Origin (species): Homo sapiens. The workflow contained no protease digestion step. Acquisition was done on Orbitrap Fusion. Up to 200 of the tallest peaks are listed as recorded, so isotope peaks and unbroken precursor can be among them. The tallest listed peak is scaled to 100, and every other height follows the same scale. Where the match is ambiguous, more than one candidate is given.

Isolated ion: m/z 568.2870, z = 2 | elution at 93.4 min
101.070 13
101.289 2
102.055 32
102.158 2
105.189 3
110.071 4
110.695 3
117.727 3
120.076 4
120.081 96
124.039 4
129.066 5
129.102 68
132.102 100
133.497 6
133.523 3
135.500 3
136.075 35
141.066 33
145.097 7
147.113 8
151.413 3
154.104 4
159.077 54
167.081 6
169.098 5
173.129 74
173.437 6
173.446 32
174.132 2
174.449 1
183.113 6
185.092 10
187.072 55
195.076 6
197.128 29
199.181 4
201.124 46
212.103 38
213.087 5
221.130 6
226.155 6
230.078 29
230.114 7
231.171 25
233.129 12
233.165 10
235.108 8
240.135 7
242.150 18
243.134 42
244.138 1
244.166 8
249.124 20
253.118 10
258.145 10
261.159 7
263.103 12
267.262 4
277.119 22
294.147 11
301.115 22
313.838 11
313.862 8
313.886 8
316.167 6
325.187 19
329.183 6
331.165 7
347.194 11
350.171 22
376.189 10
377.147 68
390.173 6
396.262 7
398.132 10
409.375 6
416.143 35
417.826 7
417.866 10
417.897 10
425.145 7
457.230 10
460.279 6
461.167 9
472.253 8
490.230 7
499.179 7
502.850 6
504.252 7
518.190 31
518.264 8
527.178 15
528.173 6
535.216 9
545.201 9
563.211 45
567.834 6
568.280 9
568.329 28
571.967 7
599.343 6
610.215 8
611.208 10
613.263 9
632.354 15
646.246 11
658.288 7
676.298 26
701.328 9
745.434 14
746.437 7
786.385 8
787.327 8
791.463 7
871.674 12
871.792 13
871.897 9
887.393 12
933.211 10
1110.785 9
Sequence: GENDFLQTVI, probability 99%
Elemental formula: C50H78N12O18
Monoisotopic mass: 1134.5557 Da
Precursor error: +3.3 ppm
Matched intensity: 36%
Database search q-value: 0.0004
Neutral mass: 1134.559 Da
Order not fixed by the main ion series: G1-E2, Q7-T8
Peaks accounted for: 132.102 (y1); 231.171 (y2); 460.279 (y4); 187.072 (b2); 301.115 (b3); 416.143 (b4); 563.211 (b5); 676.298 (b6); 398.132 (b4-18); 545.201 (b5-18); 658.288 (b6-18); 787.327 (b7-17); 887.393 (b8-18); 159.077 (a2); 535.216 (a5); 329.183 (internal QTV); 376.189 (internal DFL); 377.147 (internal NDF); 490.230 (internal NDFL); 101.070 (Q immonium); 102.055 (E immonium); 120.081 (F immonium)